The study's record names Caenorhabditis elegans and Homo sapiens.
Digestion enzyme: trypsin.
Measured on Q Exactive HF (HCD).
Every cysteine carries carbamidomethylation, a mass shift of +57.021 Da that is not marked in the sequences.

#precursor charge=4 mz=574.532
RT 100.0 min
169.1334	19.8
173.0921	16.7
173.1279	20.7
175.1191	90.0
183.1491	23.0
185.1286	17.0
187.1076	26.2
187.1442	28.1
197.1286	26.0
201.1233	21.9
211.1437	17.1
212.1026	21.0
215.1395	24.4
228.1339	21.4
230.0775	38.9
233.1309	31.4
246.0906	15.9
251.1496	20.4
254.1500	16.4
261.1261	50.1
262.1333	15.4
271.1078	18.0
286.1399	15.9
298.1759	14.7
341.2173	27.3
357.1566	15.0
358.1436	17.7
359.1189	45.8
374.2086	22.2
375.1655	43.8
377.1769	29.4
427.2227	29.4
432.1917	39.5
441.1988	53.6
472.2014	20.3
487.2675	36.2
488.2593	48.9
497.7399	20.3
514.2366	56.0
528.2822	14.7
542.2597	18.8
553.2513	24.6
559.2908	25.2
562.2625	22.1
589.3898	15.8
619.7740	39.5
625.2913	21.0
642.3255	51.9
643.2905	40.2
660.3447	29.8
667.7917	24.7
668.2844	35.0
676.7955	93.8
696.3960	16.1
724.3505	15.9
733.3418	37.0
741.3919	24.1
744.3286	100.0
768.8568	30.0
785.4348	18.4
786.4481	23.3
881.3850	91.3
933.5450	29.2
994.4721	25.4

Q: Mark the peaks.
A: 173.0921 int(AT), 173.1279 int(TV-CO), 175.1191 y1, 185.1286 int(LA), 201.1233 int(TV), 212.1026 b2, 228.1339 int(IN), 230.0775 int(ND), 233.1309 int(PY-CO), 251.1496 int(LH), 261.1261 int(PY), 357.1566 b3-H2O, 358.1436 b3-NH3, 359.1189 int(NDE), 374.2086 int(PYL), 375.1655 b3, 377.1769 y3, 432.1917 y7-H2O++, 441.1988 y7++, 472.2014 int(INDE), 488.2593 b4, 497.7399 y8++, 514.2366 y4, 542.2597 b5-NH3, 553.2513 y9-H2O++, 559.2908 b5, 562.2625 y9++, 619.7740 y10++, 642.3255 b6-H2O, 643.2905 y5, 660.3447 b6, 667.7917 y11-H2O++, 668.2844 y11-NH3++, 676.7955 y11++, 733.3418 y12++, 741.3919 b7-H2O, 744.3286 y6, 768.8568 y13++, 881.3850 y7, 994.4721 y8

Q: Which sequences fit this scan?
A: NPYLATVAINDELHTEHSDR
ID confidence: 99%

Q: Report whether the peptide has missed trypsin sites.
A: Missed cleavages: none.

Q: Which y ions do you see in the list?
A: y1, y3, y4, y5, y6, y7, y8, y9, y10, y11, y12 and y13.

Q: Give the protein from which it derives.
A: NADPH--cytochrome P450 reductase (emb-8, Q09590, Caenorhabditis elegans), residues 271 to 290.